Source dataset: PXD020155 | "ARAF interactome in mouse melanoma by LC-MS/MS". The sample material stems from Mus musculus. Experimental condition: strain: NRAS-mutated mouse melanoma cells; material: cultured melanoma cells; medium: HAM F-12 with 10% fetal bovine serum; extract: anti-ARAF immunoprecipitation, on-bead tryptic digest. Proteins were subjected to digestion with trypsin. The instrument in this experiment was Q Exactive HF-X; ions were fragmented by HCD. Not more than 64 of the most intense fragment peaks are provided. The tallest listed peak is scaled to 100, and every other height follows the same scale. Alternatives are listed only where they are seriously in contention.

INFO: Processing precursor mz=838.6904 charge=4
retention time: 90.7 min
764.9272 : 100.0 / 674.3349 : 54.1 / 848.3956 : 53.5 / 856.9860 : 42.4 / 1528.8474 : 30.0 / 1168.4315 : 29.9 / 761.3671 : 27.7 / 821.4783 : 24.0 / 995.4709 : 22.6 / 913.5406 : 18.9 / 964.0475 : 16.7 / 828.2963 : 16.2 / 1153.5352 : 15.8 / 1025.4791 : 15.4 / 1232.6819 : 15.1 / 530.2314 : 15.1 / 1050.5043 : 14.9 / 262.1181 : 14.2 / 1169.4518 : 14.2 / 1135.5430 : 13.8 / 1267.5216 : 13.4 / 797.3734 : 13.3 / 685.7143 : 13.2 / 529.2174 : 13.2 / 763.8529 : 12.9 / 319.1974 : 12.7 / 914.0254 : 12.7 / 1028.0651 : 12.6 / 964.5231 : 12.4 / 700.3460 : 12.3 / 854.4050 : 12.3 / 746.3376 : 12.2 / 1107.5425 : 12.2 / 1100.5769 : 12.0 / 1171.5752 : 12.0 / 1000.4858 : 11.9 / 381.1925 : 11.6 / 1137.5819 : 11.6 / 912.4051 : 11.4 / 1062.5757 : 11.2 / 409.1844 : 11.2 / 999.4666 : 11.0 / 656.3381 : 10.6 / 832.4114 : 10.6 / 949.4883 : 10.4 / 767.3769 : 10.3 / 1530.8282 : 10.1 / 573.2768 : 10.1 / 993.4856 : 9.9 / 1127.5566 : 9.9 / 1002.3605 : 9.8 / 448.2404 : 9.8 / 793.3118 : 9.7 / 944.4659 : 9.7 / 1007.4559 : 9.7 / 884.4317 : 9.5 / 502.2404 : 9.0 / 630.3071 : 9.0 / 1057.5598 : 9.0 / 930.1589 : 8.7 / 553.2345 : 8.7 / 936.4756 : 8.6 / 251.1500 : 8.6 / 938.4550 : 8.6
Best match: GGGGFGGGPGPGGLQSGQTIALPAQGLIEFRDALAK
Est. probability: 0.90
Mods: none; Elemental formula: C148H235N43O46; Calculated mass: 3350.7371 Da; Mass error: -1.4 ppm; Matched intensity: 37%; Backbone bonds with an ion: 11 of 35; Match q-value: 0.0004; Taxon: Mus musculus; Neutral mass: 3350.732 Da; Order not fixed by the main ion series: G1-G13, S16-G17, P23-Q25, G26-L27, I28-K36
Peak assignments: 262.1181 is int. GGF; 529.2174 is b_8-H2O+; 685.7143 is y_19+++; 764.9272 is y_14++; 821.4783 is y_15++; 856.9860 is y_16++; 912.4051 is b_13+; 913.5406 is y_17++; 964.0475 is y_18++; 1007.4559 is b_14-H2O+; 1025.4791 is b_14+; 1028.0651 is y_19++; 1062.5757 is y_9+; 1135.5430 is b_15-H2O+; 1153.5352 is b_15+; 1232.6819 is y_11+; 1528.8474 is y_14+